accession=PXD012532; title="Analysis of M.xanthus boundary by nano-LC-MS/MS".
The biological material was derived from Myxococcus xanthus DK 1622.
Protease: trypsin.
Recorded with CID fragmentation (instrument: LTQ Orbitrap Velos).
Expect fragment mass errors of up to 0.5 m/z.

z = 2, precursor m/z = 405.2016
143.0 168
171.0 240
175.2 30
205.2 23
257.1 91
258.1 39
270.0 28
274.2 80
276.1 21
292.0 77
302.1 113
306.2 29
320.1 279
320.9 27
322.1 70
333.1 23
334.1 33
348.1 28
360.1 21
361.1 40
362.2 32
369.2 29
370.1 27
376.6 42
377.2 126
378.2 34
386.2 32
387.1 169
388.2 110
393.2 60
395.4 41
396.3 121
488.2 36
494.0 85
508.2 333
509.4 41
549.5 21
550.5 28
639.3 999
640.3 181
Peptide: GIMDAFR [99%]
Modifications: none
Monoisotopic mass: 808.3902 Da
Precursor error: -1.9 ppm
Matched intensity: 71%
Backbone bonds with an ion: 5 of 6
Organism: Myxococcus xanthus
Precursor neutral mass: 808.389 Da
Peak assignments:
- a2, 143.0
- b2, 171.0
- a3, 274.2
- b3, 302.1
- y5++, 320.1
- y2, 322.1
- y6++, 377.2
- y3, 393.2
- precursor-H2O++, 396.3
- b5, 488.2
- y4, 508.2
- y4 iso1, 509.4
- y5, 639.3
- y5 iso1, 640.3